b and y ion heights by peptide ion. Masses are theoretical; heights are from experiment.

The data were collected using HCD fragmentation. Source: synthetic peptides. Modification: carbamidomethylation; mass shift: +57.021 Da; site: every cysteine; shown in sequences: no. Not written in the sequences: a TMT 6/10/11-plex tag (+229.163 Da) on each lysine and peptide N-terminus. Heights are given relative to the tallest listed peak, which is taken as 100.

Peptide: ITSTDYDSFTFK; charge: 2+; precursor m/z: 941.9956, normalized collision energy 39
343.254  100 (b1+)
376.276  88 (y1+)
444.302  42 (b2+)
523.344  53 (y2+)
531.334  22 (b3+)
624.392  40 (y3+)
632.382  11 (b4+)
747.409  74 (b5+)
771.460  14 (y4+)
858.492  48 (y5+)
910.472  8 (b6+)
973.519  11 (y6+)
1025.499  44 (b7+)
1112.531  14 (b8+)
1136.583  21 (y7+)
1251.609  6 (y8+)
1259.599  8 (b9+)
1352.657  5 (y9+)
1360.647  4 (b10+)
1439.689  5 (y10+)
1507.715  2 (b11+)
1540.737  9 (y11+)

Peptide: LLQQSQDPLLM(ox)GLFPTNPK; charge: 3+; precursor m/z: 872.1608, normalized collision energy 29
294.189  1 (y3++)
343.254  5 (b1+)
376.276  12 (y1+)
393.240  18 (y5++)
456.338  12 (b2+)
466.774  9 (y6++)
473.328  57 (y2+)
584.397  7 (b3+)
587.371  12 (y3+)
688.419  9 (y4+)
712.456  10 (b4+)
785.472  100 (y5+)
786.955  1 (y12++)
799.488  6 (b5+)
927.546  12 (b6+)
932.540  36 (y6+)
1042.573  57 (b7+)
1102.646  9 (y8+)
1139.626  3 (b8+)
1249.681  3 (y9+)
1252.710  27 (b9+)
1365.794  14 (b10+)
1512.829  1 (b11+)
1569.851  2 (b12+)
1682.935  3 (b13+)
1830.003  2 (b14+)

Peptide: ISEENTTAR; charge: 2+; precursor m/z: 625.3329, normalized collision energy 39
175.119  100 (y1+)
246.156  11 (y2+)
343.254  32 (b1+)
347.204  8 (y3+)
430.286  12 (b2+)
448.251  6 (y4+)
559.329  23 (b3+)
562.294  29 (y5+)
688.371  33 (b4+)
691.337  20 (y6+)
802.414  27 (b5+)
820.380  10 (y7+)
903.462  11 (b6+)
907.412  56 (y8+)
1004.510  12 (b7+)
1075.547  23 (b8+)

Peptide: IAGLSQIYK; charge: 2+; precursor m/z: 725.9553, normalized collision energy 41
343.254  100 (b1+)
376.276  77 (y1+)
414.291  60 (b2+)
471.313  95 (b3+)
539.339  89 (y2+)
584.397  56 (b4+)
652.423  34 (y3+)
671.429  47 (b5+)
780.482  14 (y4+)
799.488  63 (b6+)
867.514  26 (y5+)
912.572  21 (b7+)
980.598  5 (y6+)
1037.619  14 (y7+)
1075.635  6 (b8+)
1108.656  20 (y8+)

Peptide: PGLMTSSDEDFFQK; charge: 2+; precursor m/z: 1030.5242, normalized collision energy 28
376.276  91 (y1+)
384.244  18 (b2+)
497.328  63 (b3+)
504.334  36 (y2+)
628.369  55 (b4+)
651.403  24 (y3+)
729.417  26 (b5+)
798.471  100 (y4+)
816.449  17 (b6+)
903.481  8 (b7+)
913.498  16 (y5+)
1018.508  59 (b8+)
1042.541  47 (y6+)
1147.550  8 (b9+)
1157.568  6 (y7+)
1244.600  12 (y8+)
1262.577  49 (b10+)
1331.632  12 (y9+)
1409.646  8 (b11+)
1432.679  16 (y10+)
1563.720  13 (y11+)
1684.773  9 (b13+)

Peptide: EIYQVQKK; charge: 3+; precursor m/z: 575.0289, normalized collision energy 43
359.213  100 (b1+)
367.270  3 (y2++)
376.276  60 (y1+)
431.300  6 (y3++)
472.297  46 (b2+)
480.834  6 (y4++)
544.863  6 (y5++)
626.395  12 (y6++)
635.360  28 (b3+)
674.405  3 (b7++)
682.937  8 (y7++)
733.534  8 (y2+)
763.419  33 (b4+)
861.592  6 (y3+)
862.487  12 (b5+)
960.661  5 (y4+)
990.546  7 (b6+)
1088.719  3 (y5+)
1251.782  2 (y6+)

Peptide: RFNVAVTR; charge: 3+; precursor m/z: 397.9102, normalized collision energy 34
175.119  56 (y1+)
188.121  3 (y3++)
193.639  15 (b1++)
267.173  3 (b2++)
273.174  2 (y5++)
276.167  27 (y2+)
324.195  16 (b3++)
373.729  18 (b4++)
375.235  68 (y3+)
386.271  3 (b1+)
409.248  80 (b5++)
446.272  100 (y4+)
458.782  52 (b6++)
509.306  19 (b7++)
533.340  4 (b2+)
545.341  19 (y5+)
659.383  8 (y6+)
746.451  2 (b4+)
806.452  8 (y7+)
817.488  11 (b5+)
916.557  3 (b6+)